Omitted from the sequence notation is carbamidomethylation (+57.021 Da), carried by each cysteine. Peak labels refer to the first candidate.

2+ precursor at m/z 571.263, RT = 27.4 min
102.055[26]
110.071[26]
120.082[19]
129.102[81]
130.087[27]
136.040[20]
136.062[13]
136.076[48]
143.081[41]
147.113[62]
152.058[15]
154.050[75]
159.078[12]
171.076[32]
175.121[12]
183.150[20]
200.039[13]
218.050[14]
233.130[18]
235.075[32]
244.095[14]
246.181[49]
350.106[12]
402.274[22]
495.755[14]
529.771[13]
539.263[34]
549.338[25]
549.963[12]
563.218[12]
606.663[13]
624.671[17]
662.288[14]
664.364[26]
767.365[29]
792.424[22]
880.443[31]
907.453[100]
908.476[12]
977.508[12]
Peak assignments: y1 at 147.113; y2 at 246.181; y4 at 402.274; y5 at 549.338; y6 at 664.364; y7 at 792.424; y8 at 907.453; b2 at 235.075; b3 at 350.106; y1-H2O at 129.102; y1-NH3 at 130.087; b2-CH4SO at 171.076; precursor-CH4SO++ at 539.263; F immonium at 120.082
Top candidate: SM[+15.9949]DQDFGVVK, 99%
Monoisotopic mass: 1140.5121 Da | Intensity explained: 50% | Backbone bonds with an ion: 7 of 9 | Neutral mass: 1140.511 Da | Stretches of unproven order: S1-M2, G7-V8

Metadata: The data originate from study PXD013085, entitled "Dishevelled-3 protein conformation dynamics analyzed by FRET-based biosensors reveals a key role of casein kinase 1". This one is from Homo sapiens. The sample: strain: HEK293; material: immunoprecipitated FLAG-DVL3 gel band from cells; genotype: FLAG-DVL3 overexpression; extract: TiO2 phosphopeptide enrichment; method: nanoLC-MS/MS DDA HCD, 65 min gradient. Proteolysis: trypsin. Fragmentation mode: HCD.